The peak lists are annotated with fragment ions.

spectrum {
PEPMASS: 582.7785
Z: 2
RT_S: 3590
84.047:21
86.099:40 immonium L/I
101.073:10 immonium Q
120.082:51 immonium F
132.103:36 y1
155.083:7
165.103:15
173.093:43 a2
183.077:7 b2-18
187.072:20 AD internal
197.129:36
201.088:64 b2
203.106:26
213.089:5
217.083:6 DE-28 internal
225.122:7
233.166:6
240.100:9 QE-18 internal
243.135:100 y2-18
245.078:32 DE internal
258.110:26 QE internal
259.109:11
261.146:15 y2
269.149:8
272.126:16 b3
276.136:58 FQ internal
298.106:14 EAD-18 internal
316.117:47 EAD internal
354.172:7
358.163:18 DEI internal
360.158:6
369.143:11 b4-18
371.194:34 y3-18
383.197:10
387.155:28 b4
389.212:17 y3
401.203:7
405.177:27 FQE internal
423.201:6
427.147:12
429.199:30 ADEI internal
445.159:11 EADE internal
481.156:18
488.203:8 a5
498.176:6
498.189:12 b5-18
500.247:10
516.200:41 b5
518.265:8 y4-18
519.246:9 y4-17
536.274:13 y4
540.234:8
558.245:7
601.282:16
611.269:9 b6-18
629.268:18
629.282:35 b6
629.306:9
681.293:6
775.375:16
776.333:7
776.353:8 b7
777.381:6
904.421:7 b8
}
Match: AEADEIFQEL
Estimated probability: 99%
Chemical formula: C51H77N11O20
Calculated mass: 1163.5346 Da
Error: +6.7 ppm
Matched intensity: 74%
Cleavages seen: 8 of 9
From protein: DNA oxidative demethylase ALKBH2 (ALKBH2, Q6NS38)
Residues: 76-85
Taxon: Homo sapiens
Order not fixed by the main ion series: A1-E2

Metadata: The sample analysed here came from Homo sapiens. The sample: strain: LCL 721.220; material: B-lymphoblast cell line; genotype: HLA-B*44:02 with tapasin; extract: MHC class I immunoaffinity purified peptides, acid eluted; fraction: 7. Protease digestion: not performed. The instrument used was TripleTOF 5600.